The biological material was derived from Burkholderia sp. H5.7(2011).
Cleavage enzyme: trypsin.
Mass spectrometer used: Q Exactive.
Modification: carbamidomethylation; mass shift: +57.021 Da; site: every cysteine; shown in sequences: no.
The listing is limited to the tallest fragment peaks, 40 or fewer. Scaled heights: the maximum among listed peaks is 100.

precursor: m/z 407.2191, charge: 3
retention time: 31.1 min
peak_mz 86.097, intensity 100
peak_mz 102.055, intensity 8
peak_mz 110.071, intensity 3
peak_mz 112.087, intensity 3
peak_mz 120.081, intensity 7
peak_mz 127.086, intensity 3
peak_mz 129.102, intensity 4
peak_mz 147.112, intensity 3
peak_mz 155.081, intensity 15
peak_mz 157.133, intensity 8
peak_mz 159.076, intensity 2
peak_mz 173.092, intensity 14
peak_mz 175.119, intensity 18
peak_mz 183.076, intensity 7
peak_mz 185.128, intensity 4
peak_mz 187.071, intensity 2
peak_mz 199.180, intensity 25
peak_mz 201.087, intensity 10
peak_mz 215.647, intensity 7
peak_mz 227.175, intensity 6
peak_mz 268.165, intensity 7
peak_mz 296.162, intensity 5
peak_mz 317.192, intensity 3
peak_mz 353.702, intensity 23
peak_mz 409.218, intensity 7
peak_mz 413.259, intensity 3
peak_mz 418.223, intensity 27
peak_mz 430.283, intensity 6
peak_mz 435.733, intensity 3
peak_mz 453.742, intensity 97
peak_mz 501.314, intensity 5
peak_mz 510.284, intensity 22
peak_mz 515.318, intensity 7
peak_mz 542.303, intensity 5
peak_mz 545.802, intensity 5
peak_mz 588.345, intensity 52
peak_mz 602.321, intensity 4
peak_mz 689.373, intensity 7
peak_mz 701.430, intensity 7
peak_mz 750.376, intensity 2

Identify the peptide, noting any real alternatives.
EAIAEFEVRR
Chance of being right: 99%

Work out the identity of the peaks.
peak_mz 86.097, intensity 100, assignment immonium L/I
peak_mz 102.055, intensity 8, assignment a(1)+
peak_mz 110.071, intensity 3, assignment ?
peak_mz 112.087, intensity 3, assignment immonium R-NH3
peak_mz 120.081, intensity 7, assignment immonium F
peak_mz 127.086, intensity 3, assignment ?
peak_mz 129.102, intensity 4, assignment ?
peak_mz 147.112, intensity 3, assignment ?
peak_mz 155.081, intensity 15, assignment ?
peak_mz 157.133, intensity 8, assignment AI-CO internal
peak_mz 159.076, intensity 2, assignment ?
peak_mz 173.092, intensity 14, assignment a(2)+
peak_mz 175.119, intensity 18, assignment y(1)+
peak_mz 183.076, intensity 7, assignment b(2)-H2O+
peak_mz 185.128, intensity 4, assignment AI internal
peak_mz 187.071, intensity 2, assignment ?
peak_mz 199.180, intensity 25, assignment ?
peak_mz 201.087, intensity 10, assignment b(2)+
peak_mz 215.647, intensity 7, assignment y(3)++
peak_mz 227.175, intensity 6, assignment ?
peak_mz 268.165, intensity 7, assignment ?
peak_mz 296.162, intensity 5, assignment b(3)-H2O+
peak_mz 317.192, intensity 3, assignment ?
peak_mz 353.702, intensity 23, assignment y(5)++
peak_mz 409.218, intensity 7, assignment y(6)-H2O++
peak_mz 413.259, intensity 3, assignment y(3)-NH3+
peak_mz 418.223, intensity 27, assignment y(6)++
peak_mz 430.283, intensity 6, assignment y(3)+
peak_mz 435.733, intensity 3, assignment ?
peak_mz 453.742, intensity 97, assignment y(7)++
peak_mz 501.314, intensity 5, assignment ?
peak_mz 510.284, intensity 22, assignment y(8)++
peak_mz 515.318, intensity 7, assignment ?
peak_mz 542.303, intensity 5, assignment y(4)-NH3+
peak_mz 545.802, intensity 5, assignment y(9)++
peak_mz 588.345, intensity 52, assignment ?
peak_mz 602.321, intensity 4, assignment ?
peak_mz 689.373, intensity 7, assignment y(5)-NH3+
peak_mz 701.430, intensity 7, assignment ?
peak_mz 750.376, intensity 2, assignment ?

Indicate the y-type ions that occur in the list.
y1, y3, y5, y6, y7, y8 and y9.

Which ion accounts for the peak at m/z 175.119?
At m/z 175.119: y(1)+, corresponding to the last residue (R), charge 1+.